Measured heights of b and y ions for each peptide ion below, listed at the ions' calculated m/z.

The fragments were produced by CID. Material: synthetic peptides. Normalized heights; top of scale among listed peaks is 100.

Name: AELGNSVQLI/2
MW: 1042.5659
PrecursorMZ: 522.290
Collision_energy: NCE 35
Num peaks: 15
201.087 10 b2
245.186 47 y2
314.171 12 b3
371.193 6 b4
373.245 63 y3
472.313 39 y4
485.235 73 b5
559.345 67 y5
572.267 43 b6
671.336 51 b7
673.388 8 y6
730.409 20 y7
799.394 80 b8
843.493 4 y8
912.479 100 b9

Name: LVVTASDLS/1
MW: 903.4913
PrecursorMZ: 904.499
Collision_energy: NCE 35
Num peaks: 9
413.276 2 b4
421.193 1 y4
484.313 8 b5
492.230 3 y5
571.345 6 b6
593.278 15 y6
686.372 40 b7
692.346 10 y7
799.456 100 b8

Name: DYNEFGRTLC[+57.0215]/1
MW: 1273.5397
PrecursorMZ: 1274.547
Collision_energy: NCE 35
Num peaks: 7
606.303 1 y5
753.371 15 y6
882.414 9 y7
983.422 6 b8
996.457 3 y8
1096.506 13 b9
1159.520 100 y9

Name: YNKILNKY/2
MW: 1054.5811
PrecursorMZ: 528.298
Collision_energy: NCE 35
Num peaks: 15
182.081 21 y1
278.114 5 b2
310.176 26 y2
389.745 5 y6 2+
406.208 12 b3
424.219 24 y3
437.761 7 b7 2+
446.766 48 y7 2+
519.293 100 b4
537.303 17 y4
632.377 48 b5
650.387 14 y5
746.420 33 b6
874.515 48 b7
892.525 5 y7

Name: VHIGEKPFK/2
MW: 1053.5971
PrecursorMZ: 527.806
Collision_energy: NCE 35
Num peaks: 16
237.135 76 b2
294.181 2 y2
332.692 4 b6 2+
350.219 45 b3
391.234 11 y3
407.240 3 b4
409.742 2 y7 2+
454.753 8 b8 2+
478.272 23 y8 2+
519.329 51 y4
536.283 7 b5
648.372 3 y5
664.378 6 b6
705.393 64 y6
818.477 100 y7
908.499 9 b8

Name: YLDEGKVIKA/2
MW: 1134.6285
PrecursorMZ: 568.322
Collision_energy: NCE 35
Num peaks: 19
218.150 17 y2
277.155 26 b2
331.234 7 y3
372.734 2 y7 2+
392.182 21 b3
430.302 38 y4
459.750 1 b8 2+
486.790 21 y9 2+
521.224 8 b4
523.798 30 b9 2+
558.397 12 y5
578.246 1 b5
615.419 22 y6
706.341 6 b6
744.461 23 y7
805.409 14 b7
859.488 100 y8
918.493 71 b8
972.572 4 y9

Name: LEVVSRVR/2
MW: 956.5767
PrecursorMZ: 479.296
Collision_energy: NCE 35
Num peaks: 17
175.119 15 y1
243.134 32 b2
274.187 4 y2
308.698 7 y5 2+
342.202 11 b3
342.706 4 b6 2+
358.232 100 y6 2+
392.240 1 b7 2+
422.754 11 y7 2+
430.288 7 y3
441.271 3 b4
517.320 10 y4
616.389 10 y5
684.404 10 b6
715.457 11 y6
783.472 15 b7
844.500 1 y7

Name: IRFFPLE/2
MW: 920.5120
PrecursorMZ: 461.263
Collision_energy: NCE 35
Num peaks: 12
148.060 28 y1
261.145 3 y2
270.192 4 b2
331.195 31 b5 2+
358.197 55 y3
387.737 27 b6 2+
417.261 2 b3
505.266 1 y4
564.329 56 b4
652.334 5 y5
661.382 3 b5
774.466 100 b6

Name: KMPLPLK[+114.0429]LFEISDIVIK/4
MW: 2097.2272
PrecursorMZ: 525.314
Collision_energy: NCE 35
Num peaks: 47
235.643 2 b4 2+
236.678 1 y4 2+
260.197 7 y2
284.170 30 b5 2+
294.192 2 y5 2+
337.708 20 y6 2+
340.712 15 b6 2+
357.195 7 b3
359.265 12 y3
394.250 22 y7 2+
394.907 16 b9 3+
437.921 31 b10 3+
458.771 6 y8 2+
461.781 23 b7 2+
470.280 70 b4
472.349 15 y4
473.613 7 y11 3+
475.616 28 b11 3+
504.627 24 b12 3+
511.308 7 y12 3+
518.323 7 b8 2+
532.305 4 y9 2+
542.969 2 b13 3+
543.659 53 y13 3+
567.332 9 b5
580.664 2 b14 3+
581.354 2 y14 3+
587.376 26 y5
588.847 22 y10 2+
591.857 17 b9 2+
613.686 7 b15 3+
651.381 6 b16 3+
656.378 99 b10 2+
657.385 85 y16 3+
674.408 100 y6
680.416 7 b6
709.916 56 y11 2+
712.920 40 b11 2+
756.436 3 b12 2+
766.458 18 y12 2+
787.492 23 y7
813.950 16 b13 2+
814.985 29 y13 2+
870.492 8 b14 2+
871.527 4 y14 2+
916.535 6 y8
920.026 12 b15 2+

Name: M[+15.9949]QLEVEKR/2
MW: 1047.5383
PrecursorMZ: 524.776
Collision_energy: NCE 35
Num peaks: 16
175.119 14 y1
276.101 33 b2
303.214 33 y2
387.229 10 y6 2+
389.185 33 b3
432.257 24 y3
437.721 29 b7 2+
451.259 5 y7 2+
518.228 24 b4
531.325 24 y4
617.296 10 b5
660.367 62 y5
746.339 14 b6
773.452 100 y6
874.434 14 b7
901.510 10 y7

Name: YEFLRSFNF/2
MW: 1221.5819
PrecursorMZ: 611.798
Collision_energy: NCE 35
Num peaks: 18
280.129 20 y2
293.113 51 b2
427.198 4 y3
440.182 19 b3
465.745 11 y7 2+
472.237 4 b7 2+
514.230 13 y4
529.259 56 b8 2+
530.267 19 y8 2+
553.266 8 b4
670.331 33 y5
709.367 28 b5
783.415 27 y6
796.399 8 b6
930.483 100 y7
943.467 39 b7
1057.510 17 b8
1059.526 6 y8

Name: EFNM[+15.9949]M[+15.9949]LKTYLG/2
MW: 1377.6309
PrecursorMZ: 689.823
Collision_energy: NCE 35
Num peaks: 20
277.118 3 b2
352.187 2 y3
391.161 2 b3
453.234 4 y4
494.746 2 y8 2+
514.233 5 b8 2+
538.197 2 b4
551.767 9 y9 2+
581.329 37 y5
595.765 35 b9 2+
625.301 4 y10 2+
652.307 100 b10 2+
694.413 1 y6
798.316 29 b6
841.449 3 y7
926.411 9 b7
988.484 2 y8
1027.459 9 b8
1102.527 3 y9
1190.522 25 b9

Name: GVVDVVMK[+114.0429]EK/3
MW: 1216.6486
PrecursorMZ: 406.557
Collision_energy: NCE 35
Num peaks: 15
157.097 10 b2
256.166 2 b3
276.155 2 y2
325.171 4 y4 2+
371.193 1 b4
374.705 3 y5 2+
424.239 2 y6 2+
470.261 5 b5
471.758 2 b8 2+
481.752 15 y7 2+
518.293 5 y3
531.287 100 y8 2+
569.329 3 b6
649.334 7 y4
748.402 3 y5